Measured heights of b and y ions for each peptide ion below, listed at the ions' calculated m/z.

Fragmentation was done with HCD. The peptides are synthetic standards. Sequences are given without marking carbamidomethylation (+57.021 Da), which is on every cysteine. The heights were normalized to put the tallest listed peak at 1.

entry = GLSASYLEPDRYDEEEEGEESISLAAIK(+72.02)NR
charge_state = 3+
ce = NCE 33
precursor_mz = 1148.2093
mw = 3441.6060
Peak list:
171.113:0.10 [b2]
175.119:0.19 [y1]
258.145:0.09 [b3]
289.162:0.16 [y2]
489.278:0.26 [y3]
579.277:0.05 [b6]
602.362:0.29 [y4]
673.399:0.43 [y5]
744.436:0.45 [y6]
857.520:0.33 [y7]
944.552:1.00 [y8]
1057.636:0.21 [y9]
1144.668:0.41 [y10]
1205.572:0.11 [y20^2]
1273.711:0.18 [y11]
1311.612:0.17 [y22^2]
1376.133:0.06 [y23^2]
1432.675:0.05 [y24^2]
1459.775:0.12 [y13]
1467.675:0.08 [b13]
1596.718:0.05 [b14]

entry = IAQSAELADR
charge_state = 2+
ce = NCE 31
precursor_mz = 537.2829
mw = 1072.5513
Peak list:
175.119:0.32 [y1]
185.128:0.41 [b2]
290.146:0.10 [y2]
302.158:0.01 [y5^2]
313.187:0.17 [b3]
337.677:0.01 [y6^2]
361.183:0.27 [y3]
400.219:0.04 [b4]
445.222:0.06 [y8^2]
471.256:0.03 [b5]
474.267:0.36 [y4]
480.741:0.02 [y9^2]
600.299:0.03 [b6]
603.310:0.25 [y5]
674.347:0.30 [y6]
713.383:0.02 [b7]
761.379:1.00 [y7]
889.437:0.45 [y8]
960.474:0.36 [y9]

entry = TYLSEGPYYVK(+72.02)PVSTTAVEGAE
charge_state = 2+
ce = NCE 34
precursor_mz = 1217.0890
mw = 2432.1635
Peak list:
148.060:0.58 [y1]
219.098:0.32 [y2]
265.118:1.00 [b2]
276.119:0.23 [y3]
378.202:0.24 [b3]
405.162:0.37 [y4]
785.395:0.20 [b13^2]
911.415:0.20 [b8]
1060.516:0.30 [y11]
1173.546:0.30 [b10]
1373.662:0.27 [b11]

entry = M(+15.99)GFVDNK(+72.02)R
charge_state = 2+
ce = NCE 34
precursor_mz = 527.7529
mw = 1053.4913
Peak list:
175.119:1.00 [y1]
205.064:0.34 [b2]
352.133:0.28 [b3]
451.201:0.11 [b4]
489.278:0.26 [y3]
604.305:0.68 [y4]
680.271:0.10 [b6]
703.373:0.65 [y5]
850.442:0.21 [y6]
907.463:0.12 [y7]

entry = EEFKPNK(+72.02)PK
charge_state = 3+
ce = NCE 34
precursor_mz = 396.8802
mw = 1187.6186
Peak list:
122.586:0.01 [y2^2]
147.113:0.27 [y1]
244.166:0.47 [y2]
328.192:0.13 [y5^2]
392.240:0.15 [y6^2]
444.282:0.21 [y3]
558.325:0.14 [y4]
655.377:1.00 [y5]
783.472:0.03 [y6]

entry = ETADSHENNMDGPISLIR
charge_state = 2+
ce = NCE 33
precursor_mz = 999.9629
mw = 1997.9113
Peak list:
175.119:0.43 [y1]
288.203:0.09 [y2]
302.135:0.04 [b3]
401.287:0.08 [y3]
488.319:0.15 [y4]
641.253:0.18 [b6]
698.456:0.11 [y6]
748.370:0.18 [y13^2]
755.477:1.00 [y7]
770.295:0.13 [b7]
791.886:0.12 [y14^2]
849.399:0.07 [y15^2]
870.504:0.17 [y8]
884.918:0.07 [y16^2]
1001.545:0.13 [y9]
1115.588:0.12 [y10]
1229.631:0.50 [y11]
1244.448:0.11 [b11]
1358.673:0.31 [y12]

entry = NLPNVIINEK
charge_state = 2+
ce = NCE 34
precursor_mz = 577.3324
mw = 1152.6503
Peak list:
147.113:0.16 [y1]
228.134:0.42 [b2]
276.155:0.09 [y2]
308.687:0.02 [y5^2]
325.187:0.04 [b3]
390.198:0.33 [y3]
463.769:0.45 [y8^2]
503.282:0.52 [y4]
538.298:0.02 [b5]
616.366:0.45 [y5]
651.382:0.05 [b6]
715.435:0.28 [y6]
829.478:0.39 [y7]
926.531:1.00 [y8]

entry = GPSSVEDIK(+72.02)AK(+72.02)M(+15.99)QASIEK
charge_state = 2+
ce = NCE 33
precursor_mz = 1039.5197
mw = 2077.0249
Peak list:
147.113:0.22 [y1]
155.081:0.39 [b2]
242.114:0.33 [b3]
276.155:0.35 [y2]
329.146:0.21 [b4]
389.239:0.27 [y3]
428.214:0.13 [b5]
476.271:0.59 [y4]
547.309:0.44 [y5]
557.257:0.18 [b6]
672.284:0.34 [b7]
675.367:0.38 [y6]
785.368:0.16 [b8]
822.403:0.47 [y7]
985.484:0.20 [b9]
1022.519:0.56 [y8]
1093.556:1.00 [y9]
1293.672:0.90 [y10]
1406.756:0.26 [y11]
1521.783:0.38 [y12]
1650.825:0.41 [y13]
1749.894:0.11 [y14]

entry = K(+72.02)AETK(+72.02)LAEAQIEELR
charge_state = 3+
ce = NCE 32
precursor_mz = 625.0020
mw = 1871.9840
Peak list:
175.119:0.27 [y1]
209.126:0.08 [y3^2]
272.160:0.32 [b2]
288.203:0.31 [y2]
351.687:0.32 [b5^2]
401.203:0.06 [b3]
408.229:0.30 [b6^2]
417.246:0.36 [y3]
429.738:0.11 [y7^2]
443.748:0.30 [b7^2]
494.259:0.11 [y8^2]
502.251:0.33 [b4]
508.269:0.28 [b8^2]
543.787:0.06 [b9^2]
546.288:0.90 [y4]
586.320:0.01 [y10^2]
659.372:0.77 [y5]
664.359:0.07 [b11^2]
686.378:0.12 [y11^2]
702.367:0.53 [b5]
787.431:1.00 [y6]
801.423:0.02 [y13^2]
815.451:0.18 [b6]
858.468:0.53 [y7]
886.488:0.20 [b7]
987.511:0.55 [y8]
1058.548:0.24 [y9]
1086.568:0.01 [b9]
1171.632:0.01 [y10]
1214.626:0.07 [b10]

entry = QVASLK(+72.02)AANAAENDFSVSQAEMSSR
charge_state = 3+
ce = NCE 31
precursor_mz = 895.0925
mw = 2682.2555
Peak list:
175.119:0.19 [y1]
228.134:0.04 [b2]
240.615:0.01 [y4^2]
262.151:0.04 [y2]
299.171:0.03 [b3]
305.137:0.01 [y5^2]
340.655:0.01 [y6^2]
349.183:0.09 [y3]
350.205:0.03 [b6^2]
385.724:0.01 [b7^2]
386.203:0.01 [b4]
421.243:0.01 [b8^2]
448.201:0.01 [y8^2]
480.223:0.08 [y4]
497.735:0.01 [y9^2]
499.287:0.04 [b5]
513.783:0.04 [b10^2]
541.251:0.01 [y10^2]
549.301:0.02 [b11^2]
609.266:0.08 [y5]
613.822:0.01 [b12^2]
680.303:0.07 [y6]
699.404:0.05 [b6]
728.357:0.02 [b14^2]
770.441:0.03 [b7]
808.362:0.06 [y7]
841.478:0.03 [b8]
845.408:0.01 [b16^2]
864.878:0.01 [y16^2]
894.942:0.14 [b17^2]
895.394:1.00 [y8]
955.521:0.01 [b9]
994.462:0.07 [y9]
1026.558:0.04 [b10]
1081.494:0.14 [y10]
1097.595:0.01 [b11]
1102.527:0.02 [b21^2]
1226.638:0.01 [b12]
1228.563:0.04 [y11]
1228.572:0.04 [y23^2]
1343.590:0.02 [y12]
1455.707:0.01 [b14]
1457.633:0.02 [y13]
1586.675:0.01 [y14]
1657.712:0.01 [y15]

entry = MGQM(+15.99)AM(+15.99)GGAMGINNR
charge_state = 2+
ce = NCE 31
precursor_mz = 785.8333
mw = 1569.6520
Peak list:
175.119:0.24 [y1]
189.069:0.11 [b2]
289.162:0.26 [y2]
317.128:1.00 [b3]
403.205:0.38 [y3]
464.163:0.14 [b4]
516.289:0.04 [y4]
518.737:0.09 [y10^2]
535.200:0.07 [b5]
573.310:0.04 [y5]
627.773:0.24 [y12^2]
682.236:0.12 [b6]
704.351:0.16 [y6]
775.388:0.08 [y7]
889.431:0.30 [y9]
1107.503:0.09 [y11]

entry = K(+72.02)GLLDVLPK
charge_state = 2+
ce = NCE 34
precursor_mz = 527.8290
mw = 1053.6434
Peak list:
147.113:0.19 [y1]
244.166:1.00 [y2]
258.145:0.27 [b2]
357.250:0.12 [y3]
371.229:0.38 [b3]
456.318:0.11 [y4]
484.313:0.05 [b4]
571.345:0.10 [y5]
599.340:0.10 [b5]
684.429:0.15 [y6]
698.408:0.06 [b6]
797.513:0.13 [y7]
811.492:0.04 [b7]
854.535:0.26 [y8]